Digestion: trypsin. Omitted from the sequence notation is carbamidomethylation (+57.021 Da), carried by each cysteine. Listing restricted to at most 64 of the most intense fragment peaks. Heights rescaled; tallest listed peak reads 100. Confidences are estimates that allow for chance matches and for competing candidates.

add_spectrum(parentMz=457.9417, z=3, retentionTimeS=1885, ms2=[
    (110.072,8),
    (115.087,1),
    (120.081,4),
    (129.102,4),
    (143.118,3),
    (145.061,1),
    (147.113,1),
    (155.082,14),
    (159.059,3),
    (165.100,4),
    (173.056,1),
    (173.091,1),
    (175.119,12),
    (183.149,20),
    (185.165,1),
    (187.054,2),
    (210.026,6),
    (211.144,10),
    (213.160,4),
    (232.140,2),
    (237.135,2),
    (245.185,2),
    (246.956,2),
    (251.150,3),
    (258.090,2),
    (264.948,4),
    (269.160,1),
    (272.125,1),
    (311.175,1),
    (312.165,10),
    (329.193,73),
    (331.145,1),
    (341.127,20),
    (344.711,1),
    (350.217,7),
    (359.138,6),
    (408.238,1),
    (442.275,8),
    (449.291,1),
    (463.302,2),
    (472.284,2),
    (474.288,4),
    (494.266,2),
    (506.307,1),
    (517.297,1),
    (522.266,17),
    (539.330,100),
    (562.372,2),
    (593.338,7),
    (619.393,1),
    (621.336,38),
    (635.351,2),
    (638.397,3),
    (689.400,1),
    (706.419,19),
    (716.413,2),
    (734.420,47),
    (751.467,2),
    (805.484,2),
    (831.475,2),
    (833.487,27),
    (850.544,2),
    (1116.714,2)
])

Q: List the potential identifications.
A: DGVLHVLVPLPGR
Reliability: almost certain, 99%

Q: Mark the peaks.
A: 175.119 y1 +R, 232.140 y2 +G, 329.193 y3 +P, 165.100 y3^2+, 442.275 y4 +L, 539.330 y5 +P, 638.397 y6 +V, 850.544 y8 +VL, 173.056 b2 +DG, 272.125 b3 +V, 522.266 b5 +LH, 621.336 b6 +V, 311.175 b6^2+, 734.420 b7 +L, 833.487 b8 +V, 312.165 y3-NH3, 716.413 b7-H2O, 408.238 b8-H2O^2+, 145.061 a2, 593.338 a6, 155.082 internal-PG, 183.149 internal-PL-CO, 185.165 internal-VL-CO, 211.144 internal-PL, 213.160 internal-VL, 237.135 internal-HV, 251.150 internal-LH, 350.217 internal-VLH, 449.291 internal-VLHV, 463.302 internal-LHVL, 110.072 immonium H

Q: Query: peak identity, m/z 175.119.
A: The m/z 175.119 peak is y1, meaning the last residue (R), charge 1+.

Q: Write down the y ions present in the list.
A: y1, y2, y3, y4, y5, y6 and y8.